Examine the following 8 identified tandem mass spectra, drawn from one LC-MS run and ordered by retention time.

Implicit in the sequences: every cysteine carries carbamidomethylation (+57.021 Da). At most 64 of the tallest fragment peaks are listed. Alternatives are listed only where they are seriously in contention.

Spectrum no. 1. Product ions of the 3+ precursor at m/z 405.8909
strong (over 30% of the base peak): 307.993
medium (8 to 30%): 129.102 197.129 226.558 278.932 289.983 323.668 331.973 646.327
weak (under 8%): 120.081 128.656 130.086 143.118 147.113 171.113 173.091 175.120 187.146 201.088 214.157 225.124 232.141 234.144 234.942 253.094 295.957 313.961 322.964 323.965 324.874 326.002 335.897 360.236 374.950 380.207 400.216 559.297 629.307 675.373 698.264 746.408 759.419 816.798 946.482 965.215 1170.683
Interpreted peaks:
  129.102 y1-H2O+
  130.086 y1-NH3+
  143.118 a2+
  147.113 y1+
  171.113 b2+
  234.144 y2+
  400.216 precursor-NH3+++
  675.373 y6+
  746.408 y7+
  946.482 y9+
Best candidate: LGVAEAPTKDSK
P(correct): 0.90
PTMs: none; Chemical formula: C52H90N14O19; Mass error: +0.2 ppm; Protein: Thioredoxin domain-containing protein (FOMPIDRAFT_1059979, S8E8V9); Protein positions: 203-214; Order not fixed by the main ion series: L1-G2, A4-E5, P7-D10

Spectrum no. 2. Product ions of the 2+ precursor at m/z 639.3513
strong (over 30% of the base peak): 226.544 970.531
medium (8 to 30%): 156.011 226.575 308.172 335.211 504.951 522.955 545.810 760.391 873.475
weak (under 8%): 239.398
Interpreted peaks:
  308.172 b3+
  760.391 y7+
  873.475 y8+
  970.531 y9+
Best candidate: LGHPLGEANITR
P(correct): 0.90
PTMs: none; Chemical formula: C55H92N18O17; Mass error: -0.6 ppm; Order not fixed by the main ion series: L1-H3, G6-R12

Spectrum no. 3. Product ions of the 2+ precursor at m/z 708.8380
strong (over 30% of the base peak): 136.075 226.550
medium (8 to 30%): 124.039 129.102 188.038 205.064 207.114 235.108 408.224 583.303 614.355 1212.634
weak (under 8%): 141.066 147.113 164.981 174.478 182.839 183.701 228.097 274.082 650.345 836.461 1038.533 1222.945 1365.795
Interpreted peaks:
  129.102 y1-H2O+
  141.066 b2-CH4SO+
  147.113 y1+
  205.064 b2+
  228.097 b3-CH4SO+
  274.082 b3-H2O+
  408.224 y3+
  650.345 y5+
  836.461 y7+
  1038.533 y9+
  1212.634 y11+
Best candidate: GM(ox)SSTTSVEINFK
P(correct): 0.99
PTMs: oxidation on M2; Chemical formula: C59H97N15O23S; Mass error: +0.8 ppm; Order not fixed by the main ion series: G1-M2, S7-V8, E9-I10, N11-F12

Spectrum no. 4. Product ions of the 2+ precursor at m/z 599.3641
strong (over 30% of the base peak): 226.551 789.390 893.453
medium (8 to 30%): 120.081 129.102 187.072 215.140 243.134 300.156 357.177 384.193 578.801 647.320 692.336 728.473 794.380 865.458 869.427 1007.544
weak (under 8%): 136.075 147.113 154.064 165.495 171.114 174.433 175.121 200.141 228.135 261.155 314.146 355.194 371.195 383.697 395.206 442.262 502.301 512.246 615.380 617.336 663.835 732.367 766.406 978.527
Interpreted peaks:
  129.102 y1-H2O+
  147.113 y1+
  215.140 a2+
  243.134 b2+
  261.155 y2+
  357.177 b3+
  502.301 y4+
  615.380 y5+
  728.473 y6+
Best candidate: LENIIILQNK
P(correct): 0.90
PTMs: none; Chemical formula: C54H96N14O16; Mass error: +0.6 ppm; Order not fixed by the main ion series: L1-E2, L7-Q8

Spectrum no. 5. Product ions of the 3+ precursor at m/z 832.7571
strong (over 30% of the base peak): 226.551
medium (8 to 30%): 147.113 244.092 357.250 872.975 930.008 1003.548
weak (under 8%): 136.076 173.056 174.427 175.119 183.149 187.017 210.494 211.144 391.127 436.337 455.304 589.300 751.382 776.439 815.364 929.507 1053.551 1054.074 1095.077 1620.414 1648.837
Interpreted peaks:
  136.076 imm Y
  147.113 y1+
  173.056 b2+
  244.092 b3+
  357.250 y3+
  391.127 b4+
  872.975 y16++
  929.507 y17++
  930.008 y17++ M+1
Best candidate: DGAM(ox)TFISQGARPNYQSSLVPLK
P(correct): 0.90
PTMs: oxidation on M4; Chemical formula: C109H174N30O35S; Mass error: +0.6 ppm; Order not fixed by the main ion series: D1-G2, T5-F6, S8-V20, P21-L22

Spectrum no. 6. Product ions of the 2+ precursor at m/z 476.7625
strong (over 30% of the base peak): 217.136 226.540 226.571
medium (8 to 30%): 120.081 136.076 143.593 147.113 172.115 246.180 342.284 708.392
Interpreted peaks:
  120.081 imm F
  147.113 y1+
  217.136 a2+
  246.180 y2+
  708.392 y6+
Best candidate: MLFDSLVK
P(correct): 0.90
PTMs: none; Chemical formula: C44H73N9O12S; Mass error: +0.5 ppm; Order not fixed by the main ion series: M1-L2, F3-L6

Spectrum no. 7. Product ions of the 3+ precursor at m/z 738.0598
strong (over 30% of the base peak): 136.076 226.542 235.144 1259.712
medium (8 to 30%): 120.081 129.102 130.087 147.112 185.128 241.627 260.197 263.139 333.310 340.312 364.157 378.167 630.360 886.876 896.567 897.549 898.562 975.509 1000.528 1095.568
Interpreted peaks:
  120.081 imm F
  129.102 y1-H2O+
  130.087 y1-NH3+
  136.076 imm Y
  147.112 y1+
  185.128 internal-AI
  235.144 a2+
  260.197 y2+
  263.139 b2+
  378.167 b3+
  630.360 y12++
  896.567 y9+
  975.509 y18++
  1259.712 y12+
Best candidate: VYDVTDFLPEHPGGQAIILK
P(correct): 0.90
PTMs: none; Chemical formula: C103H158N24O30; Mass error: +0.0 ppm; Protein: L-lactate dehydrogenase (cytochrome) (FOMPIDRAFT_1023784, S8EAU3); Protein positions: 29-48; Order not fixed by the main ion series: V1-Y2, V4-L8, P9-H11, P12-I18

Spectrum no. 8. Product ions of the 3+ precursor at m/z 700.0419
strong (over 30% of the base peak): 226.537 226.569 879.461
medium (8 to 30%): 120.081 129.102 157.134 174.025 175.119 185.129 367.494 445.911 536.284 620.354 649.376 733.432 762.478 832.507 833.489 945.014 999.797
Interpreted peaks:
  120.081 imm F
  157.134 a2+
  175.119 y1+
  185.129 b2+
  536.284 y4+
  620.354 b6+
  733.432 b7+
  832.507 b8+
  879.461 y7+
Best candidate: AIVAHQLVNCLTEIFVDR
P(correct): 0.90
PTMs: only the fixed ones; Chemical formula: C93H152N26O27S; Mass error: -0.1 ppm; Protein: Amidase domain-containing protein (FOMPIDRAFT_1045800, S8FTI5); Protein positions: 84-101; Order not fixed by the main ion series: A1-I2, V3-Q6, N9-L11, T12-I14, F15-D17

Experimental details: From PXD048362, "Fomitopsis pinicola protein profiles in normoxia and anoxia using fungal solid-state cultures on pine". Sample from Fomitopsis pinicola. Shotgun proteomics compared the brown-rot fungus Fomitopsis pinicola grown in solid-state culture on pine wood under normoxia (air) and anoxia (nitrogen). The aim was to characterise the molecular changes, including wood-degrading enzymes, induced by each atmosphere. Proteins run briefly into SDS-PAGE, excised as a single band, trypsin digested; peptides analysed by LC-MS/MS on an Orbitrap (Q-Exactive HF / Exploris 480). The peptides result from digestion with trypsin. Measured on Orbitrap Exploris 480.